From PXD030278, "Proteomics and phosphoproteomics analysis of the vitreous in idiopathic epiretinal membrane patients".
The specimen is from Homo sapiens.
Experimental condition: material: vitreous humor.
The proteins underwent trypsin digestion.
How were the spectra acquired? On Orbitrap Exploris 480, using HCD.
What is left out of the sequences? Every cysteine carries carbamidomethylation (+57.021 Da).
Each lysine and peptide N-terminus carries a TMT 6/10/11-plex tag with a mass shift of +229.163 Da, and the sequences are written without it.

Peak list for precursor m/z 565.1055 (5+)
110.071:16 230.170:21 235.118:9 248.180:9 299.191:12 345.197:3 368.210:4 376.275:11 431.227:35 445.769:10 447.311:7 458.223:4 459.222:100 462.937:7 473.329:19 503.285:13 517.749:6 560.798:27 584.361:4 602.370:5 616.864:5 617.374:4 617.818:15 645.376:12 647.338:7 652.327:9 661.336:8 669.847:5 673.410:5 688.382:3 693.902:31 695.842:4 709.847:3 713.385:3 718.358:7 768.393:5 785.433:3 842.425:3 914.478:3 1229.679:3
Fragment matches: 376.275 (y1), 473.329 (y2), 602.370 (y3), 616.864 (y7^2), 645.376 (y8^2), 693.902 (y9^2), 462.937 (y9^3), 345.197 (b1), 445.769 (b4^2), 503.285 (b5^2), 560.798 (b6^2), 617.818 (b7^2), 661.336 (b8^2), 718.358 (b9^2), 584.361 (y3-H2O), 785.433 (y11-H2O^2), 652.327 (b8-H2O^2), 709.847 (b9-NH3^2), 230.170 (cleaved tag)
Likeliest peptide: DSTKDDNSNPGGKTDEPK, 99%
PTMs: only the fixed ones | Bonds covered: 12 of 17 | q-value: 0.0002 | From protein: Secretogranin-3 (SCG3, Q8WXD2) | Protein's organism: Homo sapiens